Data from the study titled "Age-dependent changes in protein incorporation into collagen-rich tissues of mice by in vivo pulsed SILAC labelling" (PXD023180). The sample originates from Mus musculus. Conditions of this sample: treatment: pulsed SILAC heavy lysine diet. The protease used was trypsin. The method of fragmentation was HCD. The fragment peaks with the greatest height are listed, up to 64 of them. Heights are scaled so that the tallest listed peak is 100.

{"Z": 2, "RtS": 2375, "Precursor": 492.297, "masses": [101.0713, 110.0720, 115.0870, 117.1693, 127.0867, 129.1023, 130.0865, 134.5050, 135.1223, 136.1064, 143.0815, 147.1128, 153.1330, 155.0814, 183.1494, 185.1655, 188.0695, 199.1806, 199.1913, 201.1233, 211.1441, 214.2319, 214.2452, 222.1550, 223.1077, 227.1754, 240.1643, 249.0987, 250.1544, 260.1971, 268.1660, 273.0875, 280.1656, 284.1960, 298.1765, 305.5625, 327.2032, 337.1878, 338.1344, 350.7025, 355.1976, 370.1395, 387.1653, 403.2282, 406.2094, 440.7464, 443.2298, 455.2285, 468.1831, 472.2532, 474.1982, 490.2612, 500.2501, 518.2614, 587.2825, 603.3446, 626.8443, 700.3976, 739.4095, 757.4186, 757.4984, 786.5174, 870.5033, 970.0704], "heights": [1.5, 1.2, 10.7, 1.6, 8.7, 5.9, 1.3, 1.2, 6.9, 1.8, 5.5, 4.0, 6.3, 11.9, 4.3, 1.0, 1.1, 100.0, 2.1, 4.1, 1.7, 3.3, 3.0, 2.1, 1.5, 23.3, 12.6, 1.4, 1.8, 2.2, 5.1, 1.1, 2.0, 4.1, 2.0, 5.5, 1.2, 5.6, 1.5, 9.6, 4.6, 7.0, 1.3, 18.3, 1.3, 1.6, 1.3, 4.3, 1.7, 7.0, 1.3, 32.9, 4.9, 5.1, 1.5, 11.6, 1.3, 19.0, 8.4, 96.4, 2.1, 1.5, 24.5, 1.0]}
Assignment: ILGPLSYSK[+6.0201] (0.99)
Elemental formula: C40[13C]6H76N10O13; Matched intensity: 81%; Bond coverage: 8 of 8; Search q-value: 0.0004; Organism: Mus musculus; Neutral mass: 982.579 Da
What each peak is:
127.09	internal GP-CO
135.12	y1-H2O
136.11	y1-NH3
153.13	y1
155.08	internal GP
183.15	internal PL-CO
199.18	a2
201.12	internal LS
211.14	internal PL
222.16	y2-H2O
227.18	b2
240.16	y2
268.17	internal LGP
280.17	internal PLS-H2O
284.20	b3
298.18	internal PLS
338.13	internal SYS
350.70	y6++
355.20	internal GPLS
403.23	y3
472.25	y4-H2O
490.26	y4
603.34	y5
700.40	y6
739.41	y7-H2O
757.42	y7
870.50	y8